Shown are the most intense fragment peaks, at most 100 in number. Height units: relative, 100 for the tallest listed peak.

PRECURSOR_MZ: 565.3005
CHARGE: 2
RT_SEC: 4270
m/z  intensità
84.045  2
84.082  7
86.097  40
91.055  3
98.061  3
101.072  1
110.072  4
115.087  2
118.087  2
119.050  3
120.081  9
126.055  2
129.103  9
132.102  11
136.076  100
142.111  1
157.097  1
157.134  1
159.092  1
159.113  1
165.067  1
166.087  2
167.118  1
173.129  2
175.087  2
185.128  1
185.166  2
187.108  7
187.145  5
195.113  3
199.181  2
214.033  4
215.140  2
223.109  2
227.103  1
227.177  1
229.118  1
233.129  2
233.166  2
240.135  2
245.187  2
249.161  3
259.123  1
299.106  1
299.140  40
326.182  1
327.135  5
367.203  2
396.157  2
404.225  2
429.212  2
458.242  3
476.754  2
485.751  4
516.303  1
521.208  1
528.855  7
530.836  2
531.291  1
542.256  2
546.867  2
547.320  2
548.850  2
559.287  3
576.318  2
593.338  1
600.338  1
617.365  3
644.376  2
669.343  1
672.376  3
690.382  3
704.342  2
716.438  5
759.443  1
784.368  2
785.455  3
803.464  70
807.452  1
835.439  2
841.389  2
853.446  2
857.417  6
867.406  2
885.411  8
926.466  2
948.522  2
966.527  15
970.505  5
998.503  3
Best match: YYSVRDTLL (confidence 99%)
Modified residues: none
Theoretical neutral mass: 1128.5815 Da
Intensity explained: 70%
Bond coverage: 8 of 8
Protein: L-dopachrome tautomerase (DCT, P40126)
Taxon: Homo sapiens
Residues whose order the peaks leave open: none
Peak identities: {"imm(L/I)": 86.097, "y1+": 132.102, "imm(Y)": 136.076, "SV-CO internal": 159.113, "SV internal": 187.108, "TL-CO internal": 187.145, "TL internal": 215.140, "y2-H2O+": 227.177, "y2+": 245.187, "a2+": 299.140, "b2+": 327.135, "b3-H2O+": 396.157, "y5-NH3+": 600.338, "y5+": 617.365, "b5+": 669.343, "y6+": 716.438, "b6+": 784.368, "y7-H2O+": 785.455, "y7+": 803.464, "a7+": 857.417, "b7-H2O+": 867.406, "b7+": 885.411, "y8-H2O+": 948.522, "y8+": 966.527, "a8+": 970.505, "b8+": 998.503}

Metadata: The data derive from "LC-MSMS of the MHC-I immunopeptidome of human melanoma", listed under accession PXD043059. The sample comes from Homo sapiens. Conditions of this sample: extract: MHC class I immunoprecipitated peptides. Digestion: none; peptides measured without protease treatment. Instrument used: orbitrap.